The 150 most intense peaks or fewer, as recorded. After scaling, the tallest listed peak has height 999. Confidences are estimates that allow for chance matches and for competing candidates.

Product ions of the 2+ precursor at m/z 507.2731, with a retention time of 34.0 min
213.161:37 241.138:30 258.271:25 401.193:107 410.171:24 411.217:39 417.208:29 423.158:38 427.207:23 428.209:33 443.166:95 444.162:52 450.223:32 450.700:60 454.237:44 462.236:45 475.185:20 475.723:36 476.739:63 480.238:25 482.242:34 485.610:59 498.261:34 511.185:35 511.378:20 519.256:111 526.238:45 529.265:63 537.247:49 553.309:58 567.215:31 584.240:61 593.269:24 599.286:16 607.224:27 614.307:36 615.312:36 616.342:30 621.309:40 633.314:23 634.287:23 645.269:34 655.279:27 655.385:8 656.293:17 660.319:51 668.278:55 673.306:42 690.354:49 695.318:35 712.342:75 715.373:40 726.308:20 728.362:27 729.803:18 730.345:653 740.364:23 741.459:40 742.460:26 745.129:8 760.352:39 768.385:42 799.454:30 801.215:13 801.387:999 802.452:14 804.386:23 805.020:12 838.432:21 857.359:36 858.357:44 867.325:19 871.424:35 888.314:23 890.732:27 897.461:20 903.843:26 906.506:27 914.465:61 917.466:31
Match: VIAPNGWEK
Conf.: high, 98%
Competing matches: none
Modifications: none; Chemical formula: C47H72N12O13; Precursor error: -2.5 ppm; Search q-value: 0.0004; Observed mass: 1012.532 Da
Fragment assignments:
ion	m/z
y(7)+	801.387
y(6)+	730.345
y(4)+	519.256
y(7)++	401.193
y(6)-H2O+	712.342
internal PNGWE	584.240
y(8)+	914.465
y(3)+	462.236
b(2)+	213.161
precursor-H2O++	498.261
y(8)-NH3+	897.461

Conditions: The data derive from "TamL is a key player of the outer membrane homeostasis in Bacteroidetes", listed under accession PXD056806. The sample under study is from Flavobacterium johnsoniae. Recorded for this sample: medium: CYE medium. Proteins were cut into peptides with trypsin. Spectra from timsTOF Pro.